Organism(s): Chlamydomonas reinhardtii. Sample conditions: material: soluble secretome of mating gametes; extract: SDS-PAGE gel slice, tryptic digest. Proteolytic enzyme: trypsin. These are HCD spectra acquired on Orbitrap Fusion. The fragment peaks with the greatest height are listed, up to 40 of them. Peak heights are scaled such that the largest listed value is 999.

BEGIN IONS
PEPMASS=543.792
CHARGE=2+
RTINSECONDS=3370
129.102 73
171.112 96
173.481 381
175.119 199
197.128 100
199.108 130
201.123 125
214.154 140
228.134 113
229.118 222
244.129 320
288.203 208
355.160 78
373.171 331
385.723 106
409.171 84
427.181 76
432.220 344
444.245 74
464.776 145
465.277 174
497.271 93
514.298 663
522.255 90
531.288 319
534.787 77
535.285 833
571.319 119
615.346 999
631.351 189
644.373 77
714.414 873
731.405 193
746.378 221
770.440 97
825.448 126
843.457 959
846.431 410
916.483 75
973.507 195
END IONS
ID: SGVEVTPELR (prob. 0.99)
Modifications: none; Molecular formula: C46H79N13O17; Protein match: Uncharacterized protein (CHLRE_05g236150v5, A8J8D4); Protein positions: 94-103; Taxon: Chlamydomonas reinhardtii; Order taken from the database: S1-V3, P7-E8
Fragment ions:
175.119  y_1
288.203  y_2
514.298  y_4
615.346  y_5
714.414  y_6
843.457  y_7
244.129  b_3
373.171  b_4
497.271  y_4-17
825.448  y_7-18
355.160  b_4-18
534.787  parent-18^2
535.285  parent-17^2
171.112  TP-28 internal
199.108  TP internal
201.123  VT internal
229.118  VE internal
Probable co-eluting peptide: QLDSLVGAER [z=2] - y_4 432.220, y_5 531.288, y_6 644.373, y_7 731.405, y_8 846.431